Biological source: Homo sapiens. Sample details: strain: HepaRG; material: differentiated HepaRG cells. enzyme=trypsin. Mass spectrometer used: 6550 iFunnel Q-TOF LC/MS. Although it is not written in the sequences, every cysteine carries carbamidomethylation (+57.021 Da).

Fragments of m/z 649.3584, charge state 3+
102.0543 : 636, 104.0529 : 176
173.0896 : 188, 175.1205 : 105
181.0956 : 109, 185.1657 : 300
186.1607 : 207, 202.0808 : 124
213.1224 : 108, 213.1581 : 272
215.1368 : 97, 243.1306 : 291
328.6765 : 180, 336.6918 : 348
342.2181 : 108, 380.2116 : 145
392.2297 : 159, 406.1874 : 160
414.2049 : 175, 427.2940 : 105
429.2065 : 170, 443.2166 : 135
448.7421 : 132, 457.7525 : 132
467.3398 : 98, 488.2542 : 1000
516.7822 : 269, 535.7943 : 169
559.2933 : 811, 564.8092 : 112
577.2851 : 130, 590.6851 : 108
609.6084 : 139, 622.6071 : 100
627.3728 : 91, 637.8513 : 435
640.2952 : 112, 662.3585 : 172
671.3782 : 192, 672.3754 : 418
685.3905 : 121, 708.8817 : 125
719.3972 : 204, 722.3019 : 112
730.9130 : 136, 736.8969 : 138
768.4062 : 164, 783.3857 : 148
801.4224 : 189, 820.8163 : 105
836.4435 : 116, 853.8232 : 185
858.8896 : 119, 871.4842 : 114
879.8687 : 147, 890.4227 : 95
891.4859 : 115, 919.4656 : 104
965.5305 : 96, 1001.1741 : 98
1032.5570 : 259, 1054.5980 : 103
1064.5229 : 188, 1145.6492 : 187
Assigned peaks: 488.2542 is y5, 559.2933 is y6, 102.0543 is imm E, 672.3754 is y7, 336.6918 is y7++, 185.1657 is a2, 213.1581 is b2, 1032.5570 is b9, 719.3972 is b6, 801.4224 is y8, 1145.6492 is b10, 414.2049 is y4-NH3, 457.7525 is y9++, 175.1205 is y1, 919.4656 is b8
Hits:
  VLEYLTAEILELAGNAAR, probability 99%
Mods: none | Termini: one end was not made by the enzyme | Order not fixed by the main ion series: V1-L2, E3-T6, A7-E8, G14-A17